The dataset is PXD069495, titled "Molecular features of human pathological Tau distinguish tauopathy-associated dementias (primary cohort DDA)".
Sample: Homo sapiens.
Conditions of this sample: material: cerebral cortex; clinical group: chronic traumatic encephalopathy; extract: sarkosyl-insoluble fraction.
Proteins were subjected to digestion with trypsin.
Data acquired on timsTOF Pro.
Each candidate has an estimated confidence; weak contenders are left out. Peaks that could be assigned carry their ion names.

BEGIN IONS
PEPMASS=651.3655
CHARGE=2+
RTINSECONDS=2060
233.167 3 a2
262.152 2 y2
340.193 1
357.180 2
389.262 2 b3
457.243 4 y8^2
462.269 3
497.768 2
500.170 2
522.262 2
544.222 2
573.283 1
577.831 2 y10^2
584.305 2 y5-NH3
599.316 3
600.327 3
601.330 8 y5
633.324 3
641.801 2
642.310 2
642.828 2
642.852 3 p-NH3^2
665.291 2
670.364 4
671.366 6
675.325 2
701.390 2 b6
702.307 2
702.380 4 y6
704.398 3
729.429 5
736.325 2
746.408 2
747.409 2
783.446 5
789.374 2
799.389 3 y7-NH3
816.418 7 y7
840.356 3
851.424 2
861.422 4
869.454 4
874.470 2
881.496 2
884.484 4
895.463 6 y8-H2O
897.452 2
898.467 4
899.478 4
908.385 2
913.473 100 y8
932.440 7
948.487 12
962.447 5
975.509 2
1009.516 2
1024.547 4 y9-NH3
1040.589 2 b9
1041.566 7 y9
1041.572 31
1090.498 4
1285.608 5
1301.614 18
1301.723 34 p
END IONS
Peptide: FLKPNTPLESR
Confidence: firm
Modifications: none | Theoretical neutral mass: 1300.7139 Da | Bond coverage: 7 of 10 | Protein match: ELMO domain-containing protein 1 (ELMOD1, Q8N336) | Residues the ladder does not order: P7-E9, S10-R11